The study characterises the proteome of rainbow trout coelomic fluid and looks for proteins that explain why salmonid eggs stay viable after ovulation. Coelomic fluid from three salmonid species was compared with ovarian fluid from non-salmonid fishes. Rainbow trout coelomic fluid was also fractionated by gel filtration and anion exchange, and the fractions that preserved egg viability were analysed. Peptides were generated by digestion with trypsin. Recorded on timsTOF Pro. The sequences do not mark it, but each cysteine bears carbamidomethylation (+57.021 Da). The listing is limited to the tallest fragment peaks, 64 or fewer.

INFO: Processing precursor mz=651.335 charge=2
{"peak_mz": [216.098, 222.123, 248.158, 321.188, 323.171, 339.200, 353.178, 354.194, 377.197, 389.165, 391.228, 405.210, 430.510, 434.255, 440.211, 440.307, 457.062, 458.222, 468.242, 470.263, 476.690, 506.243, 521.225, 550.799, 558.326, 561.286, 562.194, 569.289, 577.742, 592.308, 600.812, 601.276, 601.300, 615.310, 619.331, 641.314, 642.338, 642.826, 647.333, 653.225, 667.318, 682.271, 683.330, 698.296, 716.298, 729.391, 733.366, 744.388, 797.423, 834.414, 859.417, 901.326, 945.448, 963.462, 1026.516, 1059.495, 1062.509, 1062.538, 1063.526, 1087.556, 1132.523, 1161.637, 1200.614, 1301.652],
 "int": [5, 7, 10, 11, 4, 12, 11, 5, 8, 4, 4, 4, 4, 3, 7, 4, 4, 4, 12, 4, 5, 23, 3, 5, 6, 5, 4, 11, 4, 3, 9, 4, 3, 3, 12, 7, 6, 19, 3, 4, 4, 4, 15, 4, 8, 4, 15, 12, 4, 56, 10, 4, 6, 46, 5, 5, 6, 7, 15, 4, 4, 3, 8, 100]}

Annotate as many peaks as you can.
216.098: internal TN, 222.123: b2-H2O, 248.158: y2, 321.188: b3-H2O, 339.200: b3, 377.197: y3, 458.222: internal ETNI, 468.242: b4, 506.243: y4, 569.289: b5, 619.331: y5, 683.330: b6, 733.366: y6, 834.414: y7, 945.448: y8-H2O, 963.462: y8, 1062.538: y9, 1301.652: prec

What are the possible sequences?
(pyro)-QKVETNIEETK 0.99